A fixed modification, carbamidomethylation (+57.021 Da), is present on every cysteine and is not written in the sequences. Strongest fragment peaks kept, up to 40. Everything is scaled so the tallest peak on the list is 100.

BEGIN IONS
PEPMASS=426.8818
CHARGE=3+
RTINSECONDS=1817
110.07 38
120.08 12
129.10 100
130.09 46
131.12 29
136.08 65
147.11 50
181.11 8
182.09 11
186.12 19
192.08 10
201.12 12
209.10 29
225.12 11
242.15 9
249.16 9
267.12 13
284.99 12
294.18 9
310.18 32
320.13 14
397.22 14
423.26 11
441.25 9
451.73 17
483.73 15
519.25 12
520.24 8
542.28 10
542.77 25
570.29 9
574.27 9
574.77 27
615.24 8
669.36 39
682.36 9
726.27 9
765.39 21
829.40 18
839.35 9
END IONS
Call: LQAHM(+15.99)MQLYK
How sure: 90%
Alternative assignments: LQAHMM(+15.99)QLYK - 5%
Localization is not certain.
Mods: oxidation on M5; Molecular formula: C56H91N15O15S2; Monoisotopic mass: 1277.6260 Da; Intensity explained: 65%; Source protein: Membrane protein insertase YidC (yidC, O25989); Position in protein: 402-411; Protein's organism: Helicobacter pylori
Identified fragments for the first candidate: 110.07 is immonium H, 129.10 is y1-H2O, 130.09 is y1-NH3, 136.08 is immonium Y, 147.11 is y1, 181.11 is internal AH-CO, 209.10 is internal AH, 225.12 is b2-NH3, 242.15 is b2, 310.18 is y2, 423.26 is y3, 451.73 is y7-CH4SO 2+, 483.73 is y7 2+, 519.25 is y8 2+, 574.77 is y9-NH3 2+, 682.36 is y5, 765.39 is y6-CH4SO, 829.40 is y6, 839.35 is b7-NH3

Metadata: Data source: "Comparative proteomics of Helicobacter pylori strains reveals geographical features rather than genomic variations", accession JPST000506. Recorded for this sample: organism: Helicobacter pylori. Proteins were subjected to digestion with trypsin.